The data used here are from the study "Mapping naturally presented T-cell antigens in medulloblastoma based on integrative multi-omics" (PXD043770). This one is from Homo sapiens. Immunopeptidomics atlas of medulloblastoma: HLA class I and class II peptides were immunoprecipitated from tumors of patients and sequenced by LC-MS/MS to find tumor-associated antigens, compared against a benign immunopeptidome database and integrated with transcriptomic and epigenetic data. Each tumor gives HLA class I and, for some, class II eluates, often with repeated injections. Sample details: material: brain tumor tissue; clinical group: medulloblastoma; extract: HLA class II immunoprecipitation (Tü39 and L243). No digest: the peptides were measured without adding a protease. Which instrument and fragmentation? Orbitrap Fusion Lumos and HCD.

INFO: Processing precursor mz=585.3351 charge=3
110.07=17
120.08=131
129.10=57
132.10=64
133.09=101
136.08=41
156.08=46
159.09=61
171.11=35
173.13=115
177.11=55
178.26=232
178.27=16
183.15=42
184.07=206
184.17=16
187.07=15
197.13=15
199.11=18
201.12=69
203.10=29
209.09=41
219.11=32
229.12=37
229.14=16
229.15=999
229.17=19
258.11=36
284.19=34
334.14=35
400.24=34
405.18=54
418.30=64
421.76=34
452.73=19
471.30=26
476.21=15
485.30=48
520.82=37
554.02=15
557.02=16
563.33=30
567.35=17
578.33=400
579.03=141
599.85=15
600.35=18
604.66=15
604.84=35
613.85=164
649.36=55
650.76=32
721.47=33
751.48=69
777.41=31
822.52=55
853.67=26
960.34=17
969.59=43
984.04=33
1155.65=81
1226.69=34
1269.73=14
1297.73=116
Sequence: TPLARIVAFADAAVEPI
Confidence in the match: 99%
Not ruled out: none close
Mods: none
Formula: C81H132N20O23
Monoisotopic mass: 1752.9774 Da
Mass error: +3.4 ppm
Bonds covered: 10 of 16
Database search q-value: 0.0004
Protein match: Acetyl-CoA acetyltransferase, mitochondrial (ACAT1, P24752)
Protein's organism: Homo sapiens
Measured neutral mass: 1752.983 Da
Assigned peaks:
120.08 imm F
132.10 y1
171.11 a2
187.07 AD internal
199.11 b2
201.12 VE-CO internal
219.11 AF internal
229.12 VE internal
229.15 y2
258.11 ADA internal
334.14 FAD internal
405.18 AFAD internal
485.30 b9^2+
520.82 b10^2+
578.33 b11^2+
604.84 b12-H2O^2+
613.85 b12^2+
649.36 b13^2+
751.48 b7
822.52 b8
969.59 b9
1155.65 b11
1226.69 b12
1269.73 a13
1297.73 b13